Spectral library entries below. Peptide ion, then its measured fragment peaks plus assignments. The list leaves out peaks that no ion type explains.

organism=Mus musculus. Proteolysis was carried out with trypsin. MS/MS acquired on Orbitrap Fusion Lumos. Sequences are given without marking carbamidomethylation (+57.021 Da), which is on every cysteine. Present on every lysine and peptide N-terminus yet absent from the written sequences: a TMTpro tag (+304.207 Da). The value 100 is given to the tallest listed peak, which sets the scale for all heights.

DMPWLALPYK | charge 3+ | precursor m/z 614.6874
136.076;3 [imm(Y)]
157.133;2 [internal-LA-CO]
159.092;4 [imm(W)]
185.128;1 [internal-LA]
233.129;7 [internal-PY-CO]
256.145;3 [internal-PW-CO]
261.123;2 [internal-PY]
282.181;1 [internal-ALP]
284.139;9 [internal-PW]
305.215;7 [intact tag]
397.224;1 [internal-PWL]
420.242;18 [b1]
451.320;46 [y1]
523.287;3 [a2]
551.282;63 [b2]
648.335;18 [b3]
711.437;82 [y3]
806.420;29 [a4]
816.404;1 [b4-H2O]
824.521;3 [y4]
834.414;100 [b4]
895.558;1 [y5]
919.503;4 [a5]
947.498;17 [b5]
990.540;1 [a6]
1018.535;17 [b6]
1131.621;1 [b7]
Estimated confidence: 99%

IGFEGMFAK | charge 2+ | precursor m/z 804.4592
120.080;48 [imm(F)]
305.214;100 [intact tag]
390.303;50 [a1]
418.298;68 [b1]
451.320;60 [y1]
475.320;28 [b2]
522.357;20 [y2]
594.393;8 [a3]
622.389;16 [b3]
669.425;14 [y3]
751.430;12 [b4]
808.453;24 [b5]
857.488;13 [y5]
911.497;10 [a6]
939.492;18 [b6]
1086.559;12 [b7]
Estimated confidence: 99%

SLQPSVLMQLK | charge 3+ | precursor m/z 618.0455
157.097;2 [internal-PS-CO]
167.082;13 [internal-PS-H2O]
185.092;5 [internal-PS]
260.107;5 [internal-MQ]
266.150;8 [internal-PSV-H2O]
284.161;4 [internal-PSV]
305.215;10 [intact tag]
373.191;2 [internal-LMQ]
392.247;16 [b1]
451.320;59 [y1]
477.336;4 [a2]
487.320;4 [b2-H2O]
505.331;35 [b2]
564.404;31 [y2]
605.394;8 [a3]
633.389;100 [b3]
674.453;8 [y3-H2O]
675.436;11 [y3-NH3]
692.463;12 [y3]
730.443;3 [b4]
789.478;5 [a5]
799.463;38 [b5-H2O]
806.475;2 [y4-NH3]
817.474;21 [b5]
823.502;10 [y4]
888.547;6 [a6]
898.531;14 [b6-H2O]
916.542;19 [b6]
936.587;3 [y5]
1029.626;7 [b7]
Estimated confidence: 99%

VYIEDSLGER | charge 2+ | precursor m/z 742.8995
112.087;4 [imm(R-NH3)]
136.075;16 [imm(Y)]
158.092;14 [y1-NH3]
159.076;3 [internal-GE-CO]
173.128;3 [internal-SL-CO]
175.119;50 [y1]
187.071;9 [internal-GE]
201.123;6 [internal-SL]
227.066;4 [internal-ED-H2O]
245.077;4 [internal-ED]
249.159;13 [internal-YI-CO]
277.155;9 [internal-YI]
304.161;3 [y2]
305.214;26 [intact tag]
344.156;16 [y3-NH3]
358.160;4 [internal-IED]
361.183;5 [y3]
376.288;12 [a1]
404.283;22 [b1]
457.240;7 [y4-NH3]
474.267;7 [y4]
521.224;4 [internal-YIED]
543.289;7 [y5-H2O]
544.273;4 [y5-NH3]
561.299;100 [y5]
567.346;20 [b2]
659.299;4 [y6-NH3]
676.325;18 [y6]
680.430;10 [b3]
805.367;5 [y7]
809.470;3 [b4]
918.450;7 [y8]
924.499;8 [b5]
993.520;4 [b6-H2O]
1011.531;5 [b6]
1081.514;11 [y9]
Estimated confidence: 99%

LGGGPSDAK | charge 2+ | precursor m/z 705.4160
300.120;6 [internal-PSD]
305.214;100 [intact tag]
390.303;81 [a1]
418.298;97 [b1]
451.320;79 [y1]
475.319;25 [b2]
504.346;6 [a3]
522.357;97 [y2]
532.341;24 [b3]
589.363;40 [b4]
637.383;12 [y3]
821.468;12 [y5]
870.463;7 [b7-H2O]
878.485;7 [y6]
888.473;38 [b7]
992.533;13 [y8]
Estimated confidence: 99%

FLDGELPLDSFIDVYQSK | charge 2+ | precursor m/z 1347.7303
120.081;19 [imm(F)]
136.075;13 [imm(Y)]
183.149;11 [internal-LP-CO]
211.144;11 [internal-LP]
305.214;53 [intact tag]
326.171;18 [internal-PLD]
424.288;22 [a1]
451.320;54 [y1]
452.283;50 [b1]
538.351;31 [y2]
565.363;15 [b2]
666.408;11 [y3]
680.393;62 [b3]
737.416;24 [b4]
829.473;45 [y4]
838.462;24 [a5]
866.457;100 [b5]
951.543;14 [a6]
979.540;74 [b6]
1043.561;15 [y6]
Estimated confidence: 99%